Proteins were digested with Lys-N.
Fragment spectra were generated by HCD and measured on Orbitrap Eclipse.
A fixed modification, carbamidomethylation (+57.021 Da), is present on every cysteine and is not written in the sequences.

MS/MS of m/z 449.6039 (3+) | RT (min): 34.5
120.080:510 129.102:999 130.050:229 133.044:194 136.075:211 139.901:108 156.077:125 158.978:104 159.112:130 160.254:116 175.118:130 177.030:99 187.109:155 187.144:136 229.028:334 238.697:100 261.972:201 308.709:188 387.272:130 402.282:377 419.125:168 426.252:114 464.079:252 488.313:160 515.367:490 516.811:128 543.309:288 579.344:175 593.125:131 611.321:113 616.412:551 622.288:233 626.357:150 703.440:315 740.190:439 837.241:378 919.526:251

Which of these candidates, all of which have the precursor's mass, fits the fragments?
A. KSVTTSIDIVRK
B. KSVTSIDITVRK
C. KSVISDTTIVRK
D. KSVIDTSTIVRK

D. The b and y ions that match come to 3 for A, 4 for B, 6 for C and 8 for D.

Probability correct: 99%
Identified fragments: 129.102 [y1-H2O+]; 308.709 [y5++]; 402.282 [y3+]; 515.367 [y4+]; 516.811 [y9++]; 543.309 [b5+]; 616.412 [y5+]; 626.357 [b6-H2O+]; 703.440 [y6+]; 919.526 [y8+]